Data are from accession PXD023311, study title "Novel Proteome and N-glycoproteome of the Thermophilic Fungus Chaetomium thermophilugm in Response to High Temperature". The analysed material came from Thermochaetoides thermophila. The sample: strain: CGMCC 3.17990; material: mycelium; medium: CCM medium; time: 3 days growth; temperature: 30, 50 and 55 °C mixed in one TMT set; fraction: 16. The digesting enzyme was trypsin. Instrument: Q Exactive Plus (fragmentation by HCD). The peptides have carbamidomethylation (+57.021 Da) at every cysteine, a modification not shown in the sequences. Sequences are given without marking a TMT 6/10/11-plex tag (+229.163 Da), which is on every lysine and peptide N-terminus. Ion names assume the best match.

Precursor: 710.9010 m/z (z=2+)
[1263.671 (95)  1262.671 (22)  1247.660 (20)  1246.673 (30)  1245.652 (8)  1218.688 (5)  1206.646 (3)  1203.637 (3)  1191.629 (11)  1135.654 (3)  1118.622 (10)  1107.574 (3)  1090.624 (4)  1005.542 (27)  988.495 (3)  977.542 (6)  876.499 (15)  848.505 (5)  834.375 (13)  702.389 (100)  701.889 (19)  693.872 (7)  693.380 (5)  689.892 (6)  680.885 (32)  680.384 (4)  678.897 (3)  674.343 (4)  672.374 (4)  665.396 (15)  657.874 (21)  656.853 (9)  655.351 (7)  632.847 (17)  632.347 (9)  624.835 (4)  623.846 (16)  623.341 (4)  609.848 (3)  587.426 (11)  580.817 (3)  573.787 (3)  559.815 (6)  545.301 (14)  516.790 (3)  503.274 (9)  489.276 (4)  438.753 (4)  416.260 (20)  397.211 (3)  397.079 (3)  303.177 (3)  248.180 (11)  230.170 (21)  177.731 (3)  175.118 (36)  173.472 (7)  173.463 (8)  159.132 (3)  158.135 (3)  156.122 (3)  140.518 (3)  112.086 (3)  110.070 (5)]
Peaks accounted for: 112.086 -> R-NH3 immonium, 175.118 -> y1, 230.170 -> cleaved tag, 303.177 -> y2, 416.260 -> y3, 503.274 -> b4²⁺, 545.301 -> y4, 559.815 -> b5²⁺, 587.426 -> b1, 623.846 -> b6²⁺, 674.343 -> y5, 701.889 -> precursor-H2O²⁺, 702.389 -> precursor-NH3²⁺, 834.375 -> y6, 848.505 -> a3, 876.499 -> b3, 977.542 -> a4, 1005.542 -> b4, 1090.624 -> a5, 1118.622 -> b5, 1218.688 -> a6, 1246.673 -> b6
Hits:
1. KCEELQR (0.99)
Modifications: only the fixed ones | Monoisotopic mass: 1419.7910 Da | Bond coverage: 6 of 6 | From protein: 60S ribosomal protein L36 (CTHT_0054170, G0SBN1) | Species: Chaetomium thermophilum | Precursor neutral mass: 1419.787 Da | Order not shown by the fragments: none